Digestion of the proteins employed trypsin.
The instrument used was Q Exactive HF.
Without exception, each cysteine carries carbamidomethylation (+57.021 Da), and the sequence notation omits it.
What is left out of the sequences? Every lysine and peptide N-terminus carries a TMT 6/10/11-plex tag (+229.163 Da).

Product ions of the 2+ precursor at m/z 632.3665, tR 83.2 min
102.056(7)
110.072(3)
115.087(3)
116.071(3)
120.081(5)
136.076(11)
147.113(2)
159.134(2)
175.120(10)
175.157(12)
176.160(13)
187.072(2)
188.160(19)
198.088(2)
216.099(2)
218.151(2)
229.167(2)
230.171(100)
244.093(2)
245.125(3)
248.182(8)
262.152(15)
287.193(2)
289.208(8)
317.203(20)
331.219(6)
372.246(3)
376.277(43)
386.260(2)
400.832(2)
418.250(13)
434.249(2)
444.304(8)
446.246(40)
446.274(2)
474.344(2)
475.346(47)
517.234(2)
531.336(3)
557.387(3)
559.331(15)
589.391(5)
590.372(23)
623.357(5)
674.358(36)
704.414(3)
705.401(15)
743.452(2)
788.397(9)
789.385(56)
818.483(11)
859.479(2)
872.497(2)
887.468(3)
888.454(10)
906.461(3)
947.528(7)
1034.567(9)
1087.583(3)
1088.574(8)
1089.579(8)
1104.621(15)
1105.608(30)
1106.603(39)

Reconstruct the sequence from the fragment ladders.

The uncharged mass of the precursor at m/z 632.3665 (2+) is 1262.718 Da.

y ions: C-terminus first, starting mass water plus a proton (19.018):
y1 376.277: +357.259 = K(+229.16)
y2 475.346: +99.069 = V
y3 590.372: +115.026 = a mass that would fit D
y4 705.401: +115.029 = D
y5 818.483: +113.082 = L/I
y6 947.528: +129.045 = E
From: last y ion; to: whole peptide (MH+); difference: 316.20 = S with the terminal +229.16

Reading from the N-terminal end, the b series starts at a proton (1.007):
b1 317.203: +316.196 = S with the terminal +229.16
b2 446.246: +129.043 = E
b3 559.331: +113.085 = L/I
b4 674.358: +115.027 = D
b5 789.385: +115.027 = a mass that would fit D
b6 888.454: +99.069 = V
Step from the final b ion to the whole peptide (MH+ - H2O): 357.26 = K(+229.16)

So far the sequence reads SELD<gap 115.027>VK, with masses in place of the unread parts. Leu and Ile weigh the same, so both are written L.

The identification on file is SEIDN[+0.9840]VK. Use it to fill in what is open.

Gap 115.027 -> N[+0.9840] (115.027)
Calculated mass 1262.712 Da; observed 1262.718 Da.

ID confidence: very high, 99%
Fragment assignments:
230.171: tag ion
789.385: b5
475.346: y2
376.277: y1
446.246: b2
674.358: b4
590.372: y3
317.203: b1
705.401: y4
559.331: b3
418.250: a2
818.483: y5
888.454: b6
289.208: a1
102.056: imm. E
947.528: y6
623.357: precursor-H2O++
531.336: a3